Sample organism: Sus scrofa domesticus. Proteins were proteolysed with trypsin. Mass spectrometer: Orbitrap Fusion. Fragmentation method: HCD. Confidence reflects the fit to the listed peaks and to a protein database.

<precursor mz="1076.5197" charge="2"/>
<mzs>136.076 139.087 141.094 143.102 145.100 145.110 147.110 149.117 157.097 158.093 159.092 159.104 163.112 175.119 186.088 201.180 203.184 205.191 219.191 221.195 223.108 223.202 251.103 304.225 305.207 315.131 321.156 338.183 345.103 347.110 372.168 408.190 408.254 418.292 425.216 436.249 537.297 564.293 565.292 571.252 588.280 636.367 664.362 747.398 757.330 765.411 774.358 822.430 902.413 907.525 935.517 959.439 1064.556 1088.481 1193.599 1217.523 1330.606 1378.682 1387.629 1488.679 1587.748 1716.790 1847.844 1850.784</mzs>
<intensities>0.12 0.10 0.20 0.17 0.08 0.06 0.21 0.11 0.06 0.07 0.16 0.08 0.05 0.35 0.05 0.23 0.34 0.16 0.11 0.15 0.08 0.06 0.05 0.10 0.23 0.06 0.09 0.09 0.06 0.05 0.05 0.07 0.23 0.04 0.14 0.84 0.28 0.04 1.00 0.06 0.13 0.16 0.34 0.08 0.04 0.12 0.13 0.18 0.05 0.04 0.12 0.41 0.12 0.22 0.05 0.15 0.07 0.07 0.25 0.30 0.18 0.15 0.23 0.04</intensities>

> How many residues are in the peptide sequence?
Length: 15 residues.

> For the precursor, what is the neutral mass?
2151.025 Da. Working: subtract the proton mass 1.00728 from the m/z, then multiply by 2.

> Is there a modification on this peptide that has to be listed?
Yes - an iTRAQ 8-plex tag on the N-terminus.

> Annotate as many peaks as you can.
136.08 imm(Y) | 158.09 y1-NH3 | 159.09 imm(W) | 175.12 y1 | 186.09 int. GQ | 223.11 int. YS-CO | 251.10 int. YS | 315.13 int. EGQ | 321.16 y2-NH3 | 338.18 y2 | 372.17 int. GQW | 408.19 y3-NH3 | 408.25 a1 | 425.22 y3 | 436.25 b1 | 537.30 a2 | 565.29 b2 | 571.25 y4-NH3 | 588.28 y4 | 636.37 a3 | 664.36 b3 | 747.40 b4-H2O | 757.33 y5-NH3 | 765.41 b4 | 774.36 y5 | 822.43 b5 | 902.41 y6 | 907.53 a6 | 935.52 b6 | 959.44 y7 | 1064.56 b7 | 1088.48 y8 | 1193.60 b8 | 1217.52 y9 | 1330.61 y10 | 1378.68 b10 | 1387.63 y11 | 1488.68 y12 | 1587.75 y13 | 1716.79 y14

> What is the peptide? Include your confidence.
(+304.21)-MEVTGLEEGQWYSYR
Est. probability: 99%